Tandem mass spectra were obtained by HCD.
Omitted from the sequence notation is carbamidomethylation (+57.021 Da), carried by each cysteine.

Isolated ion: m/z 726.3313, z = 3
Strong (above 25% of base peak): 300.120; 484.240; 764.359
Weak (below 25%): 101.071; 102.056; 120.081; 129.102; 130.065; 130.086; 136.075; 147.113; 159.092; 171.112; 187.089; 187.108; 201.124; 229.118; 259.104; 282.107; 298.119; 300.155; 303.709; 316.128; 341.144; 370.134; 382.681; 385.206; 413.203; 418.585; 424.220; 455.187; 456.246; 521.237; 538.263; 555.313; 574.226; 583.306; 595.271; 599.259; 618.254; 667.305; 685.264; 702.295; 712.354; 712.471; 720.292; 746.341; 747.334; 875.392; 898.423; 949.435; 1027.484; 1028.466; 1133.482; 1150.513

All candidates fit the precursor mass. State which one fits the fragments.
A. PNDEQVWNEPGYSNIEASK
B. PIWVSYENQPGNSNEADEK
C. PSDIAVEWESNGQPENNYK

Option C. Matched b and y ions per candidate: 1 for A, 1 for B and 15 for C.

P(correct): 99%
Fragment assignments: [(101.07, "Q immonium"), (102.06, "E immonium"), (129.10, "y1-H2O"), (130.09, "y1-NH3"), (136.08, "Y immonium"), (147.11, "y1"), (159.09, "W immonium"), (171.11, "internal-AV"), (201.12, "internal-DI-CO"), (229.12, "internal-DI"), (259.10, "internal-SNG"), (282.11, "b3-H2O"), (298.12, "internal-EW-H2O"), (300.12, "b3"), (300.16, "internal-DIA"), (316.13, "internal-EW"), (341.14, "internal-PEN"), (382.68, "y6(2+)"), (385.21, "a4"), (413.20, "b4"), (424.22, "y3"), (455.19, "internal-PENN"), (456.25, "a5"), (484.24, "b5"), (521.24, "y4-NH3"), (538.26, "y4"), (555.31, "a6"), (583.31, "b6"), (618.25, "internal-PENNY"), (667.31, "y5"), (712.35, "b7"), (746.34, "y6-H2O"), (747.33, "y6-NH3"), (764.36, "y6"), (875.39, "y7-NH3"), (898.42, "b8"), (949.44, "y8"), (1027.48, "b9"), (1133.48, "y10-NH3"), (1150.51, "y10")]